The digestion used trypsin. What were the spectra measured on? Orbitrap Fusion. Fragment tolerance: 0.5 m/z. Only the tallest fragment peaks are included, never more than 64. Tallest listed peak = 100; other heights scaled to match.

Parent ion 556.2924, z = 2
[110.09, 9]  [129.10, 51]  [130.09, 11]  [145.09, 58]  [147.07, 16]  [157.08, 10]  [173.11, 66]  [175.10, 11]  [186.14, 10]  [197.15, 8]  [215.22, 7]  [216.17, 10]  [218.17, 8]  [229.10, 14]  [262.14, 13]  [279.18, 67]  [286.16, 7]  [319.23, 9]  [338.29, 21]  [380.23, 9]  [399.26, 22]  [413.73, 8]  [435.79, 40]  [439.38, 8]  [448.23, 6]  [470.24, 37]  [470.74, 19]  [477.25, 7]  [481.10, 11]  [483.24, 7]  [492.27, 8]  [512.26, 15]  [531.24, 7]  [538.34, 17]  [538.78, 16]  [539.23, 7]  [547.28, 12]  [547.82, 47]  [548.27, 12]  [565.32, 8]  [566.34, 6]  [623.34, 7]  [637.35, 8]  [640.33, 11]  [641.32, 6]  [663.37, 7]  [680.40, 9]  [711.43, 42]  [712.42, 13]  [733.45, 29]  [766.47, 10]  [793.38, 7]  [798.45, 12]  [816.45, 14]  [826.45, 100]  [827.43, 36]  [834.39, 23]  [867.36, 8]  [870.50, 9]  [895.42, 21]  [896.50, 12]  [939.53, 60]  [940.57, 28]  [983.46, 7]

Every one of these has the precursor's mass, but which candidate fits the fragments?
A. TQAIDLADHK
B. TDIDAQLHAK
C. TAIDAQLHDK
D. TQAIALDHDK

(C)
In terms of matched b and y ions, the counts are 4 for A, 5 for B, 13 for C and 4 for D.

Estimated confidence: near certain
Peak annotations:
y(1)	147.07
y(2)	262.14
y(3)	399.26
y(4)	512.26
y(5)	640.33
y(6)	711.43
y(7)	826.45
y(7)^2	413.73
y(8)	939.53
y(8)^2	470.24
b(2)	173.11
b(3)	286.16
b(9)^2	483.24
y(1)-18	129.10
y(5)-17	623.34
a(2)	145.09
precursor-18^2	547.28
immonium H	110.09
y(6) M+1	712.42
y(7) M+1	827.43
y(8) M+1	940.57